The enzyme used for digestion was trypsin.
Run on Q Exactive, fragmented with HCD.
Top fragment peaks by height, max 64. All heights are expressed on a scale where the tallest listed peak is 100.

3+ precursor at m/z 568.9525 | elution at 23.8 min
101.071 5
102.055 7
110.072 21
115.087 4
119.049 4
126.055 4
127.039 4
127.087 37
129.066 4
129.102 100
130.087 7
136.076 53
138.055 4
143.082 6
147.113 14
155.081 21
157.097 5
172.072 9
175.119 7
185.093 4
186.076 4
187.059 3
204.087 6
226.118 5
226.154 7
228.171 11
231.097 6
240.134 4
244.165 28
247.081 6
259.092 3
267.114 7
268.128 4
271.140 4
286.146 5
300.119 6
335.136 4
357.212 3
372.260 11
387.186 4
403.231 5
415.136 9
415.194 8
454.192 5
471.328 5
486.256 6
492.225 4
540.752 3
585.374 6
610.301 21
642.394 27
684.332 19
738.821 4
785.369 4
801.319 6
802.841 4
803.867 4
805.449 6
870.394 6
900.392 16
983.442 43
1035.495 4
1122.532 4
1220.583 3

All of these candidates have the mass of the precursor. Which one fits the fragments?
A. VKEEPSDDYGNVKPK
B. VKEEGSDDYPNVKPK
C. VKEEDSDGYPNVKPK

The answer is A.

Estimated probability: 99%
Matched peaks: y1 = 147.11, y2 = 244.17, y3 = 372.26, y4 = 471.33, y5 = 585.37, y6 = 642.39, y7 = 805.45, y7++ = 403.23, y10 = 1122.53, y11++ = 610.30, b2 = 228.17, b3 = 357.21, b4 = 486.26, b7 = 785.37, b8 = 900.39, y1-H2O = 129.10, y1-NH3 = 130.09, y2-H2O = 226.15, GNV internal = 271.14, PSD internal = 300.12, YGN internal = 335.14, KEE internal = 387.19, imm(E) = 102.06, imm(Y) = 136.08